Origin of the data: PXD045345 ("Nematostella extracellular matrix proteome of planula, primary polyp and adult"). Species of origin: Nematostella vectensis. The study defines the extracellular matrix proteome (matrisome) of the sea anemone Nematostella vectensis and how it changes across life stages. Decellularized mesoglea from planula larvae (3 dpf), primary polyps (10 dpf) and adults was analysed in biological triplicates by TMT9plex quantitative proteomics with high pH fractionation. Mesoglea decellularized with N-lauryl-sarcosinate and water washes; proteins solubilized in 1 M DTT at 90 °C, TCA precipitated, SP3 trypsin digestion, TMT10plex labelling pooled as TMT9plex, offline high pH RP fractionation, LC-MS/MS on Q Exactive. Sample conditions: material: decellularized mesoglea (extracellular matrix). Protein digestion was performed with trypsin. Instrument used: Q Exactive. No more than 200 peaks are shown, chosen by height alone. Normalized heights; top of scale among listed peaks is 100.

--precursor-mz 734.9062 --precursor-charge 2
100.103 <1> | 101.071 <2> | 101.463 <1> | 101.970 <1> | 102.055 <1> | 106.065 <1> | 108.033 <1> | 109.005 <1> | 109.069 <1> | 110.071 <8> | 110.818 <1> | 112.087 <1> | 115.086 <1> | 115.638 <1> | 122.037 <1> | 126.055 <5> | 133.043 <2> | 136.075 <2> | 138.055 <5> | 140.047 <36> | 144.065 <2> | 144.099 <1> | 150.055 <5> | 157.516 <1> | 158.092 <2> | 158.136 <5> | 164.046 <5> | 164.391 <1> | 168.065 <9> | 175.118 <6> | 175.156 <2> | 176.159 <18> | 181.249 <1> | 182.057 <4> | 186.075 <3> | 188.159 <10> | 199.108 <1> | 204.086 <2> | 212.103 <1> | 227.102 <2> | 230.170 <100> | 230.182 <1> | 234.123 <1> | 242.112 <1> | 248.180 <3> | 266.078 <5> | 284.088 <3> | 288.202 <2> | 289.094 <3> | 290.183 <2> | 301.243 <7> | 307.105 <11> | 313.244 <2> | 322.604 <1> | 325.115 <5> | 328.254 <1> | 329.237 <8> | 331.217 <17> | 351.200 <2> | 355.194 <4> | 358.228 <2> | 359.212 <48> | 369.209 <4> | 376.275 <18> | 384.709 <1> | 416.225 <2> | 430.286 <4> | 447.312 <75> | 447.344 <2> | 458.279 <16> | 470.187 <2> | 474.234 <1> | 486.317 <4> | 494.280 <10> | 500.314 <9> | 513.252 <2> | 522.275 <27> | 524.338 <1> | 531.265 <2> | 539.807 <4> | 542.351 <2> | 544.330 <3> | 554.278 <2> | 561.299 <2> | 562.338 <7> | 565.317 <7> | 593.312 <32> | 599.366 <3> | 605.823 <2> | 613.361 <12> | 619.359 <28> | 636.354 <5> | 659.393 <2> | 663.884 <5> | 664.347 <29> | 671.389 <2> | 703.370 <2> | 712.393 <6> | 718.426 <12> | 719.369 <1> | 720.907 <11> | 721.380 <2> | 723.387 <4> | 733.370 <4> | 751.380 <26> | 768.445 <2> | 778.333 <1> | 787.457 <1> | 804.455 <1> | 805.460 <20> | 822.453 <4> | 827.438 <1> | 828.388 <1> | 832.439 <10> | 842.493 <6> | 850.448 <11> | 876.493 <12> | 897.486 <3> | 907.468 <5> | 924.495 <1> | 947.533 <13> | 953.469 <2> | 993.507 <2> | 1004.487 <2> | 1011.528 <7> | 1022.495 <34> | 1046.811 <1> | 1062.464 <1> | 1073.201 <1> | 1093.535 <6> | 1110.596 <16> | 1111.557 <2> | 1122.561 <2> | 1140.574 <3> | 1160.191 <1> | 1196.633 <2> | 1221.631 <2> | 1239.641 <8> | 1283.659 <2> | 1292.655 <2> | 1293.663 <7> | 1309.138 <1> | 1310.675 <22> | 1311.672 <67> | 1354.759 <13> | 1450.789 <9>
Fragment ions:
- y1, 376.275
- y2, 447.312
- y3, 562.338
- y4, 619.359
- y5, 718.426
- y6, 805.460
- y7, 876.493
- y8, 947.533
- y9, 1110.596
- b1, 359.212
- b2, 522.275
- b3, 593.312
- b4, 664.347
- b5, 751.380
- b6, 850.448
- b7, 907.468
- b8, 1022.495
- b9, 1093.535
- y2-NH3, 430.286
- y3-H2O, 544.330
- b6-H2O, 832.439
- b8-H2O, 1004.487
- a1, 331.217
- a2, 494.280
- a3, 565.317
- a4, 636.354
- a5, 723.387
- a6, 822.453
- imm(E), 102.055
- imm(Y), 136.075
- whole tag, 230.170
Rank 1: (tmt)-EYAASVGDAK(tmt)
Confidence: near certain
Mods: a TMT 6/10/11-plex tag on the N-terminus and a TMT 6/10/11-plex tag on K10
Formula: C59[13C]8H107N13[15N]2O21
Calculated monoisotopic mass: 1467.7975 Da
Share of listed intensity explained: 54%
Bonds covered: 9 of 9
Protein: Beta-catenin-like protein 1 (NEMVEDRAFT_v1g186817, A7S818)
Location: 527-536
Taxon: Nematostella vectensis
Residues the ladder does not order: none